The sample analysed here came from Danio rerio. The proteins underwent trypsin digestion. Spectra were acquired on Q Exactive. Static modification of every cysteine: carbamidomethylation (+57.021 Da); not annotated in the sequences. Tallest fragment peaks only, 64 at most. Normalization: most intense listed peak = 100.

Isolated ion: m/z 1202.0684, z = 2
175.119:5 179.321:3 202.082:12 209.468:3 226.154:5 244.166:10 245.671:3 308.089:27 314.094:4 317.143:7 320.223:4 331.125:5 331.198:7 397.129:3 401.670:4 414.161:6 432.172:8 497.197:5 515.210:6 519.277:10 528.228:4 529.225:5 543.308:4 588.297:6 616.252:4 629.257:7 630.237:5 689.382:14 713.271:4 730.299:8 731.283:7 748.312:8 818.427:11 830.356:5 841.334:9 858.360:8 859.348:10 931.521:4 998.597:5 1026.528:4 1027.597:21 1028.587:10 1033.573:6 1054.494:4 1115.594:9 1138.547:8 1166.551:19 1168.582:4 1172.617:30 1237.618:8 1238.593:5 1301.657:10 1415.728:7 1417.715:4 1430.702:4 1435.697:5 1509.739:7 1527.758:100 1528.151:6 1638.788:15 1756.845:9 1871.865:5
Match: NSETTNTQPEEGPSIEGLSTSPK - probable, 90%
Formula: C98H159N27O43
Monoisotopic mass: 2402.1085 Da
Precursor mass error: +5.7 ppm
Matched intensity: 60%
Bonds covered: 15 of 22
From protein: ADP-ribosylation factor GTPase-activating protein 2 (arfgap2, Q32PR4)
Protein positions: 191-213
Stretches of unproven order: N1-S2, T5-N6, P13-I15, G17-L18, S19-T20, P22-K23
Peak annotations:
m/z 202.082: b2
m/z 226.154: y2-H2O
m/z 244.166: y2
m/z 317.143: internal-TTN
m/z 331.125: b3
m/z 331.198: y3
m/z 414.161: b4-H2O
m/z 432.172: b4
m/z 515.210: b5-H2O
m/z 519.277: y5
m/z 629.257: b6-H2O
m/z 630.237: b6-NH3
m/z 689.382: y7
m/z 730.299: b7-H2O
m/z 731.283: b7-NH3
m/z 748.312: b7
m/z 818.427: y8
m/z 858.360: b8-H2O
m/z 859.348: b8-NH3
m/z 1115.594: y11
m/z 1172.617: y12
m/z 1301.657: y13
m/z 1430.702: y14
m/z 1509.739: y15-H2O
m/z 1527.758: y15
m/z 1638.788: y16-NH3
m/z 1756.845: y17